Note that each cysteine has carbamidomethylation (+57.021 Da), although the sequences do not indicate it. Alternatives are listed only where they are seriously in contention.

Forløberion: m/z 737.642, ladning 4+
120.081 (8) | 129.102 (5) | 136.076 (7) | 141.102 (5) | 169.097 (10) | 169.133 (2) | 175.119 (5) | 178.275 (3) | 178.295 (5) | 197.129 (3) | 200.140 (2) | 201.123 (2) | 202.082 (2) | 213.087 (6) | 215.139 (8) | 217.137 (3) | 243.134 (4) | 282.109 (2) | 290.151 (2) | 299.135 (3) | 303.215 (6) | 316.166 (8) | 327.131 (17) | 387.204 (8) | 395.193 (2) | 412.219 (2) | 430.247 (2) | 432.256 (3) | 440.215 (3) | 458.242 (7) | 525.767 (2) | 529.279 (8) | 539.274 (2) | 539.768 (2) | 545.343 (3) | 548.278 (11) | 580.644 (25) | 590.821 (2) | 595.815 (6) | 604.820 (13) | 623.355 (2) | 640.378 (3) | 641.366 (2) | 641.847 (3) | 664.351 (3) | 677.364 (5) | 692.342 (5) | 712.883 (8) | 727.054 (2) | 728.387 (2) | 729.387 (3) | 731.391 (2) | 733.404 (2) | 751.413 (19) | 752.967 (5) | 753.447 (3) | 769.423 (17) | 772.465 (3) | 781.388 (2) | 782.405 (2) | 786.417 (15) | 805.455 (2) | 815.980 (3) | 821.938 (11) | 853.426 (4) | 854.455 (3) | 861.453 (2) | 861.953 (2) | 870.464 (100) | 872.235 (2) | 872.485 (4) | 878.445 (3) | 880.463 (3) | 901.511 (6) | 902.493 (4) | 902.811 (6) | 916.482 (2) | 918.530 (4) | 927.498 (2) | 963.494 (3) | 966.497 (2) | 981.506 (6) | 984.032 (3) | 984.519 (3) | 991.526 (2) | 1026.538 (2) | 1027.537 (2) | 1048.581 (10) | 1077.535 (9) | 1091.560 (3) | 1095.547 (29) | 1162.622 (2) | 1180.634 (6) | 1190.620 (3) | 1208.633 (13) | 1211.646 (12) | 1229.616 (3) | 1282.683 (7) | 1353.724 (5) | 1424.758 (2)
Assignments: 175.119 y1 +R, 303.215 y2 +K, 432.256 y3 +E, 545.343 y4 +L, 772.465 y6 +NL, 901.511 y7 +E, 1048.581 y8 +F, 1211.646 y9 +Y, 1282.683 y10 +A, 641.847 y10^2+, 1353.724 y11 +A, 677.364 y11^2+, 1424.758 y12 +A, 712.883 y12^2+, 786.417 y13^2+ +F, 821.938 y14^2+ +A, 870.464 y15^2+ +P, 580.644 y15^3+, 984.032 y17^2+ +NI, 727.054 y19^3+ +PD, 243.134 b2 +EI, 641.366 b5 +LRE, 769.423 b6 +Q, 981.506 b8 +PD, 1095.547 b9 +N, 548.278 b9^2+, 1208.633 b10 +I, 604.820 b10^2+, 861.453 y15-18^2+, 861.953 y15-17^2+, 623.355 b5-18, 751.413 b6-18, 963.494 b8-18, 1077.535 b9-18, 539.274 b9-18^2+, 539.768 b9-17^2+, 1190.620 b10-18, 595.815 b10-18^2+, 215.139 a2, 1180.634 a10, 141.102 int. PA-28, 169.097 int. PA, 213.087 int. PD, 290.151 int. AFA, 316.166 int. PAF, 327.131 int. PDN, 387.204 int. PAFA, 440.215 int. PDNI, 458.242 int. PAFAA, 529.279 int. PAFAAA, 120.081 immonium F, 136.076 immonium Y
Best hit: EILREQPDNIPAFAAAYFENLLEKR
Est. probability: 0.99
Close rivals: none found
Modifications: none; Elemental formula: C134H207N35O40; Matched intensity: 78%; Bond coverage: 19 of 24; Source protein: Sperm surface protein Sp17 (Spa17, Q62252); Protein's organism: Mus musculus; Observed mass: 2946.539 Da; Order taken from the database: E1-I2, L3-E5, P7-D8, N20-L21

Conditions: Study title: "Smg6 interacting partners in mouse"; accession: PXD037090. The sample derives from Mus musculus. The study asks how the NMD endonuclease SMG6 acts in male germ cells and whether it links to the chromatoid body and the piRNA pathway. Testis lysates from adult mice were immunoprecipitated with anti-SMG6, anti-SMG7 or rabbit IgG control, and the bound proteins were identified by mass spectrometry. Recorded for this sample: material: chromatoid body from testis; genotype: control (Smg6 floxed, Ngn3-Cre negative); extract: DDX4 immunoprecipitation (chromatoid body isolation). Protein cleavage by trypsin. Fragmentation by HCD; spectra measured on LTQ Orbitrap Elite.